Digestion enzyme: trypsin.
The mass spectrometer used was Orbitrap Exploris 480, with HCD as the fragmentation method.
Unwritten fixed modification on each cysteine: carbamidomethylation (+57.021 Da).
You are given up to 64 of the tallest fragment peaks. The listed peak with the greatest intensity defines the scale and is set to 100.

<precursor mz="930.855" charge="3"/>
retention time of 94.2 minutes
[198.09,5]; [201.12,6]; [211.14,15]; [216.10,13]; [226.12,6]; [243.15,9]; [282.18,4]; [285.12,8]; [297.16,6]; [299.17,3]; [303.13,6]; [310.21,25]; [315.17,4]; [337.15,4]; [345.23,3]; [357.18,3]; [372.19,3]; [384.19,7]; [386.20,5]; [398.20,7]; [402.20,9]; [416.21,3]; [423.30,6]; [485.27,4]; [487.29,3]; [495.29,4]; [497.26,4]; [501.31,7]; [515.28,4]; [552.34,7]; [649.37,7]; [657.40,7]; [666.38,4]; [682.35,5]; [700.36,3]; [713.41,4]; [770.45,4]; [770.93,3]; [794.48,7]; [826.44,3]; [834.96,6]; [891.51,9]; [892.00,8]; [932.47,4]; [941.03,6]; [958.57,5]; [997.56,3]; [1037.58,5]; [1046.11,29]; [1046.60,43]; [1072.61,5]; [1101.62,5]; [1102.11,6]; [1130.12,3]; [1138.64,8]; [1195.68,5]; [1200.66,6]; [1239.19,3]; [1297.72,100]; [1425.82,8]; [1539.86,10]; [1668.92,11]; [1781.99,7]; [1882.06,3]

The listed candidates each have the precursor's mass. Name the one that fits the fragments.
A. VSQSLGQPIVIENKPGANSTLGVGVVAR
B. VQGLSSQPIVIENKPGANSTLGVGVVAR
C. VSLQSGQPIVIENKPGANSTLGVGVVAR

Final answer: A, VSQSLGQPIVIENKPGANSTLGVGVVAR.

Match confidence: 99%
Identified fragments:
| m/z | ion |
|---|---|
| 345.23 | y3 |
| 501.31 | y5 |
| 657.40 | y7 |
| 958.57 | y10 |
| 1072.61 | y11 |
| 1200.66 | y13 |
| 1297.72 | y14 |
| 649.37 | y14^2 |
| 1425.82 | y15 |
| 713.41 | y15^2 |
| 1539.86 | y16 |
| 1668.92 | y17 |
| 834.96 | y17^2 |
| 1781.99 | y18 |
| 891.51 | y18^2 |
| 941.03 | y19^2 |
| 997.56 | y20^2 |
| 1046.11 | y21^2 |
| 1138.64 | y23^2 |
| 315.17 | b3 |
| 402.20 | b4 |
| 515.28 | b5 |
| 700.36 | b7 |
| 826.44 | y17-17^2 |
| 1037.58 | y21-17^2 |
| 1101.62 | y22-17^2 |
| 1130.12 | y23-17^2 |
| 297.16 | b3-18 |
| 384.19 | b4-18 |
| 497.26 | b5-18 |
| 682.35 | b7-18 |
| 487.29 | a5 |
| 198.09 | SQ-18 internal |
| 201.12 | SL internal |
| 211.14 | PI internal |
| 216.10 | SQ internal |
| 226.12 | QP internal |
| 243.15 | NK internal |
| 285.12 | SQS-18 internal |
| 299.17 | LGQ internal |
| 303.13 | SQS internal |
| 310.21 | PIV internal |
| 357.18 | IEN internal |
| 372.19 | ENK internal |
| 386.20 | QSLG internal |
| 423.30 | PIVI internal |
| 485.27 | IENK internal |
| 552.34 | PIVIE internal |
| 666.38 | PIVIEN internal |
| 1046.60 | y21^2 M+1 |